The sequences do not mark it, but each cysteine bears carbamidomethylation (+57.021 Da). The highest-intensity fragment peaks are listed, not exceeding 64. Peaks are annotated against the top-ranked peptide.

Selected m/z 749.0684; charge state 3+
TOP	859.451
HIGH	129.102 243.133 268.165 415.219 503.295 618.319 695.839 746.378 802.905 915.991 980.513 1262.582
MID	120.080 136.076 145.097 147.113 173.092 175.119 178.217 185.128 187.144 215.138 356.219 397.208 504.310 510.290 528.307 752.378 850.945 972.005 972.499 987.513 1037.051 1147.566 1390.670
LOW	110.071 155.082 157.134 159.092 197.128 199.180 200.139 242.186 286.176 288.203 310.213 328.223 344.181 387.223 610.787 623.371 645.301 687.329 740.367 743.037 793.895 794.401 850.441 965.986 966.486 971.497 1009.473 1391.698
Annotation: y7 859.451 | y6 746.378 | y13 2+ 802.905 | b3-H2O 268.165 | int(LE) 243.133 | y11 2+ 695.839 | y15 2+ 915.991 | y4 503.295 | b4 415.219 | y10 1262.582 | y5 618.319 | y16 2+ 980.513 | y12 2+ 752.378 | int(TL) 215.138 | b2 173.092 | y16-NH3 2+ isotope 972.499 | y9 1147.566 | int(TL-CO) 187.144 | y1 175.119 | y14-NH3 2+ 850.945 | b5 528.307 | y11 1390.670 | int(LEI) 356.219 | y16-NH3 2+ 972.005 | y17 2+ 1037.051 | a2 145.097 | y8 987.513 | b4-H2O 397.208 | b5-H2O 510.290 | int(TL-H2O) 197.128 | y11-NH3 2+ 687.329 | int(LK) 242.186 | y13-NH3 2+ 794.401 | y14-H2O 2+ 850.441 | int(ILT-H2O) 310.213 | a4 387.223 | b3 286.176 | int(ILT) 328.223 | y2 288.203 | int(TLE) 344.181 | y16-H2O 2+ 971.497 | b2-H2O 155.082 | b6-H2O 623.371 | y13-H2O 2+ 793.895
Suggested sequence: ATLEILTLKDCQIQDSQLR
Estimated probability: 0.99
Matched intensity: 82% | Bond coverage: 16 of 18 | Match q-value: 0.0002 | Measured neutral mass: 2244.183 Da | Specificity: one end was not made by the enzyme | Residues the ladder does not order: A1-T2, S16-Q17

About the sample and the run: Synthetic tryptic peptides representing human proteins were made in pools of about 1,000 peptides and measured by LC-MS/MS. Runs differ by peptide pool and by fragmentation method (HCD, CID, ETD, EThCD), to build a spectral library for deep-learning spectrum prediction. Conditions of this sample: run type: standard; material: synthetic tryptic peptide pool. Setup: Orbitrap Fusion ETD, HCD. Sample: chemically synthesised peptides.